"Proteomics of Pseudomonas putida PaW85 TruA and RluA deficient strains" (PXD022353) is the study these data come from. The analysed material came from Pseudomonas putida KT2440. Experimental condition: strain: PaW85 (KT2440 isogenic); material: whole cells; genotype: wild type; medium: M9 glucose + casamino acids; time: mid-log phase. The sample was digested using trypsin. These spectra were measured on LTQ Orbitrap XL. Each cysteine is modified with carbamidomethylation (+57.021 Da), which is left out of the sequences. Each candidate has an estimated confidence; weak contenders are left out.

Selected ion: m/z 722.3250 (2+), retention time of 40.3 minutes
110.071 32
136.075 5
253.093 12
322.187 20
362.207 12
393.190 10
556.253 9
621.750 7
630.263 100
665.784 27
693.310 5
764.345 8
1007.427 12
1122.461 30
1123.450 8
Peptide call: LAHDDQAHYMSR
How sure: 0.99
Mods: none
Chemical formula: C60H90N20O20S
Monoisotopic mass: 1442.6361 Da
Share of listed intensity explained: 93%
Cleavages seen: 8 of 11
Measured neutral mass: 1442.635 Da
Residues whose order the peaks leave open: D5-Q6, M10-R12
Ions assigned: imm H (110.071), imm Y (136.075), int HD (253.093), b3 (322.187), y3 (393.190), y4 (556.253), y10-NH3++ (621.750), y10++ (630.263), y11++ (665.784), y5 (693.310), y6 (764.345), y8 (1007.427), y9 (1122.461)